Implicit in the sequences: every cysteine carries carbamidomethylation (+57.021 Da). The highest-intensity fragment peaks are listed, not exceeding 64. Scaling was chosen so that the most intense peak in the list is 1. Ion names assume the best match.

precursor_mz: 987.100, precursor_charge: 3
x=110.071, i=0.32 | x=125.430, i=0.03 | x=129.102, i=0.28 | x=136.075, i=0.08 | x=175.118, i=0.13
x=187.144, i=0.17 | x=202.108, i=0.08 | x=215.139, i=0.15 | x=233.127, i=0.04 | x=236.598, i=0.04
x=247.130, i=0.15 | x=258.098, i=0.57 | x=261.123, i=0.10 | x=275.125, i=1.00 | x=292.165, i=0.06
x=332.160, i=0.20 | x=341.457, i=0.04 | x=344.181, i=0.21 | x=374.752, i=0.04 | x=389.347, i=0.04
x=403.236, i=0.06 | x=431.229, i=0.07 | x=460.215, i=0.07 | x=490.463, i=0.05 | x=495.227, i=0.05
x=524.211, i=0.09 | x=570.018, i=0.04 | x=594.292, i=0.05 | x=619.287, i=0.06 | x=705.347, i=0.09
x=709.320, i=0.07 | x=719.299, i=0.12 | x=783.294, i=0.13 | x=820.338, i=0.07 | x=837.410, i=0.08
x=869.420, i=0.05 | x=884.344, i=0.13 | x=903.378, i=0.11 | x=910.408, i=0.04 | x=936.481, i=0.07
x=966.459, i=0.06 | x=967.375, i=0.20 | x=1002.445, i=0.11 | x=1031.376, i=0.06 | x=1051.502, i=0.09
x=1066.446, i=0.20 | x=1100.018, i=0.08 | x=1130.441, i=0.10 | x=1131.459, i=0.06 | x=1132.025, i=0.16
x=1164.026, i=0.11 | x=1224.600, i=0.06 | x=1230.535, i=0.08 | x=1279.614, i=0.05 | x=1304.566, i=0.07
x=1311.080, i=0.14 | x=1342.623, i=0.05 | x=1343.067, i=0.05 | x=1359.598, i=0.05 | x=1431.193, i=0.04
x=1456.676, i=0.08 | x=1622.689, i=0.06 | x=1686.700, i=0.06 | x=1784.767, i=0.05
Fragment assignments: 175.118 (y1 +R), 524.211 (y4 +SM(ox)D), 783.294 (y7 +GSD), 884.344 (y8 +T), 1031.376 (y9 +M(ox)), 1130.441 (y10 +V), 275.125 (b2 +HH), 705.347 (b6), 460.215 (y4-CH4SO), 719.299 (y7-CH4SO), 820.338 (y8-CH4SO), 967.375 (y9-CH4SO), 1066.446 (y10-CH4SO), 1784.767 (y16-CH4SO), 247.130 (a2), 344.181 (a3), 332.160 (internal PYA), 431.229 (internal PYAV), 594.292 (internal PYAVY), 709.320 (internal PYAVYD), 110.071 (imm. H), 136.075 (imm. Y)
Match: HHPYAVYDKVDFEEVVM(ox)TGSDSM(ox)DR
Conf.: 0.90
Chemical formula: C127H187N33O45S2; Calculated monoisotopic mass: 2958.2800 Da; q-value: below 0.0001; Order taken from the database: P3-V6, Y7-V15, G19-D21, S22-D24

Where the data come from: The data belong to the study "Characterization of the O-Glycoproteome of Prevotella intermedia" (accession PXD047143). The sample under study is from Prevotella intermedia ATCC 25611 = DSM 20706. Conditions of this sample: strain: ATCC 25611. Proteins were cut into peptides with trypsin. MS instrument: Orbitrap Fusion Lumos.